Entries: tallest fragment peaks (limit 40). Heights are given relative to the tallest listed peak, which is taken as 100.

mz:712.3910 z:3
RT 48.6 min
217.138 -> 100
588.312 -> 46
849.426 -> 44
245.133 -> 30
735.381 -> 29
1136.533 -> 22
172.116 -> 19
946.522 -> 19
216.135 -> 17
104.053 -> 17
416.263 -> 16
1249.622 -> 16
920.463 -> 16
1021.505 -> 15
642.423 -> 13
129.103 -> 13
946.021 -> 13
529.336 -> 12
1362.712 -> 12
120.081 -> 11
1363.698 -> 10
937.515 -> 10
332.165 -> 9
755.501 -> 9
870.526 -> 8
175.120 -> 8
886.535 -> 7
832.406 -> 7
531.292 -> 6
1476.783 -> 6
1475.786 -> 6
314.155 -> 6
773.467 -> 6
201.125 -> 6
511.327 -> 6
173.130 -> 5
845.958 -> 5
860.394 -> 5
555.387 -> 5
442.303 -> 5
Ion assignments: [(175.120, "y(1) +R"), (416.263, "y(3) +QL"), (531.292, "y(4) +D"), (588.312, "y(5) +G"), (735.381, "y(6) +F"), (849.426, "y(7) +N"), (920.463, "y(8) +A"), (1021.505, "y(9) +T"), (1136.533, "y(10) +D"), (1249.622, "y(11) +L"), (1362.712, "y(12) +L"), (1475.786, "y(13) +L"), (845.958, "y(15)(2+) +SK"), (946.021, "y(17)(2+) +SI"), (245.133, "b(2) +MI"), (332.165, "b(3) +S"), (773.467, "b(7)"), (832.406, "y(7)-NH3"), (937.515, "y(17)-NH3(2+)"), (314.155, "b(3)-H2O"), (217.138, "a(2)"), (173.130, "int(IS-CO)"), (201.125, "int(IS)"), (216.135, "int(SK)"), (442.303, "int(ISKL)"), (104.053, "immonium M"), (120.081, "immonium F"), (946.522, "y(17)(2+) isotope"), (1476.783, "y(13) isotope")]
Possible peptides: {"MISISKLLLDTANFGDQLR": "almost certain, 99%"}
Calculated monoisotopic mass: 2134.1456 Da | Precursor mass error: +2.6 ppm | Explained intensity: 83% | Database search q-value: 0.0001 | Neutral mass: 2134.151 Da

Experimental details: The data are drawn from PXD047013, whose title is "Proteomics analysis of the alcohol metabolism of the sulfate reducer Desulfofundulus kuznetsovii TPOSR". The sample was obtained from Desulfofundulus sp. TPOSR. Sample details: strain: TPOSR (DSM 110707); genome: GCF_011393055.1; material: cells; treatment: lactate (20 mM) as electron donor; time: mid-exponential phase. enzyme=trypsin. Precursors were fragmented using HCD; instrument: Orbitrap Exploris 480.